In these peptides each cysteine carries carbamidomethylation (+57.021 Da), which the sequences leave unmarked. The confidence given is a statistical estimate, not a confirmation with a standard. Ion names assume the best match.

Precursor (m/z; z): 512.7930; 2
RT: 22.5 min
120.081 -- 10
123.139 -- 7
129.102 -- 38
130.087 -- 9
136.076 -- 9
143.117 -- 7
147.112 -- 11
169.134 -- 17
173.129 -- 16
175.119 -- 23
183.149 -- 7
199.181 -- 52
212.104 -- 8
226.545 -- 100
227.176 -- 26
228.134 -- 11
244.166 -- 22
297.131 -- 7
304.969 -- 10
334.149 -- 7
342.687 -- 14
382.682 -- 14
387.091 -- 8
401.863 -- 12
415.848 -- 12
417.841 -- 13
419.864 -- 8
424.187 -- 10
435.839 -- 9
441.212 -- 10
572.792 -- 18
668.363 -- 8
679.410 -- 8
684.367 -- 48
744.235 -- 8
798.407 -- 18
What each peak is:
147.112: y1
244.166: y2
684.367: y7
342.687: y7²⁺
798.407: y8
227.176: b2
129.102: y1-H2O
130.087: y1-NH3
199.181: a2
441.212: int. PSAAN
Candidates:
#1 LLNPSAANPK, 90%
Intensity explained: 40%
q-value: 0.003
Protein match: TOG domain-containing protein (FOMPIDRAFT_1025633, S8FB72)
Location: 538-547
Neutral mass: 1023.571 Da

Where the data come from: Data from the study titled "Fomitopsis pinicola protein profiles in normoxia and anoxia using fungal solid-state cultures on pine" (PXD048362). In terms of species, the sample is from Fomitopsis pinicola. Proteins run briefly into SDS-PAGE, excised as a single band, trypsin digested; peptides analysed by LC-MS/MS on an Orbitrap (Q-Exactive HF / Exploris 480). The proteins had been digested by trypsin. MS instrument: Orbitrap Exploris 480.